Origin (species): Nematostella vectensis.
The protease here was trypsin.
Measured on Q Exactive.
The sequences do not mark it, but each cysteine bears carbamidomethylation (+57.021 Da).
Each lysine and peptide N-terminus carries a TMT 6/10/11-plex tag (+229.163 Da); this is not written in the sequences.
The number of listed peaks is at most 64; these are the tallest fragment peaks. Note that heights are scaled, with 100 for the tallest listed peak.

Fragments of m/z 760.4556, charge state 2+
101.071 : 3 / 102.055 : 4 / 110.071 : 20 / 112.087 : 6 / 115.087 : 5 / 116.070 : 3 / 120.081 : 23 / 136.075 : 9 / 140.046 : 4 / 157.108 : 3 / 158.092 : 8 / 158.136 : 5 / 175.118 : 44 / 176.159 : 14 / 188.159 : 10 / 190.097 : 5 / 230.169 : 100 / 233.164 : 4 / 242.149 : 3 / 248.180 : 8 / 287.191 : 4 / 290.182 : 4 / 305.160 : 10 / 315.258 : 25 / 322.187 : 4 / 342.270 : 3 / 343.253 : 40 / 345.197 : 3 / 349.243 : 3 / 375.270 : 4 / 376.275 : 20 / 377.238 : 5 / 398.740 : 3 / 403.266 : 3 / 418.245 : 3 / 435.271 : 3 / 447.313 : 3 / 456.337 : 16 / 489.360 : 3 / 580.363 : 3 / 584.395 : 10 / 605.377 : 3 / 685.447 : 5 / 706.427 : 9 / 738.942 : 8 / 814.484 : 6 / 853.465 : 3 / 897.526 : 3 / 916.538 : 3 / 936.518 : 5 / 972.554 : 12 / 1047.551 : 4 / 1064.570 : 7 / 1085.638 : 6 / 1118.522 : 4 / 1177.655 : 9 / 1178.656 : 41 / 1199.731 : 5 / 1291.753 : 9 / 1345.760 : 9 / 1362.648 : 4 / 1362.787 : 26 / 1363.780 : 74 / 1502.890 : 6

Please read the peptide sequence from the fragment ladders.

Since the precursor at m/z 760.4556 has charge 2+, its neutral mass is 1518.897 Da.

y-ion ladder, read starting at the C-terminus, from H2O plus a proton (19.018):
y1 175.118: +156.100 = R
y2 322.187: +147.069 = F
y3 435.271: +113.084 = L/I
y5 605.377: +170.106 = a gap consistent with A + V, or G + L/I
y6 706.427: +101.050 = T
y8 936.518: +230.091 = a gap consistent with E + T, or M + V
y9 1064.570: +128.052 = Q
y10 1177.655: +113.085 = L/I
What is left from the last y ion to MH+: 342.25 = L/I with the terminal +229.16

b series, read from the N-terminus, beginning at a proton (1.007):
b1 343.253: +342.246 = L/I with the terminal +229.16
b2 456.337: +113.084 = L/I
b3 584.395: +128.058 = Q
b4 685.447: +101.052 = T
b5 814.484: +129.037 = E
b7 972.554: +158.070 = a gap consistent with A + S, or G + T
b8 1085.638: +113.084 = L/I
Difference between MH+ less water and the last b ion: 416.26 = a stretch that the mass alone does not identify

The complement of y 605.377 lies 57.02 from b 972.554: G

The peptide assignment is IIQTETGILFR, for which the calculated mass is 1518.897 Da. Note that the steps do not separate L from I.

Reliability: very high, 99%
Matched peaks:
imm. Q: 101.071
imm. E: 102.055
imm. R-NH3: 112.087
imm. F: 120.081
y1-H2O: 157.108
y1-NH3: 158.092
y1: 175.118
whole tag: 230.169
y2-NH3: 305.160
a1: 315.258
y2: 322.187
b1: 343.253
y3: 435.271
b2: 456.337
b3: 584.395
y5: 605.377
b4: 685.447
y6: 706.427
b5: 814.484
b6-H2O: 897.526
y8: 936.518
b7: 972.554
y9-NH3: 1047.551
y9: 1064.570
b8: 1085.638
y10: 1177.655